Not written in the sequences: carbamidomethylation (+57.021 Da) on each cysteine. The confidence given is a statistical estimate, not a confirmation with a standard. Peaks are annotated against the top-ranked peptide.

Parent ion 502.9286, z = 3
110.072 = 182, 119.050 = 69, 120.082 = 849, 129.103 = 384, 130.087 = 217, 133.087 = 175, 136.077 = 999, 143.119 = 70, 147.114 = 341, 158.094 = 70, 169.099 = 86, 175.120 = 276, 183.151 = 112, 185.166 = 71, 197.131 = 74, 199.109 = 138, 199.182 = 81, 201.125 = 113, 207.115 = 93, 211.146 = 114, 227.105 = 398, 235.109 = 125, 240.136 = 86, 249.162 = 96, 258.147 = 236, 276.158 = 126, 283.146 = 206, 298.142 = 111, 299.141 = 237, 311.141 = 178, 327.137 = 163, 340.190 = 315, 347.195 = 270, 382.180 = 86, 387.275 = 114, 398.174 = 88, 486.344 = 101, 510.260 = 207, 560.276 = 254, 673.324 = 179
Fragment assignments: 147.114 y1; 276.158 y2; 347.195 y3; 510.260 y4; 673.324 y5; 311.141 b2; 382.180 b3; 129.103 y1-18; 130.087 y1-17; 258.147 y2-18; 283.146 a2; 169.099 int. AP; 199.109 int. PE-28; 207.115 int. YA-28; 227.105 int. PE; 235.109 int. YA; 298.142 int. APE; 299.141 int. YY-28; 327.137 int. YY; 340.190 int. PEL; 398.174 int. YYA; 120.082 imm F; 136.077 imm Y
Candidate: FYAPELLYYAEK
Confidence in the match: very strong, 99%
Intensity explained: 75%
Bonds covered: 7 of 11
Observed mass: 1505.764 Da
Peptide ends: one end was not made by the enzyme

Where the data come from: Species in the dataset: Rattus norvegicus and Cavia porcellus. The protease used was trypsin. The peptide ions were fragmented by HCD; the mass spectrometer was Q Exactive.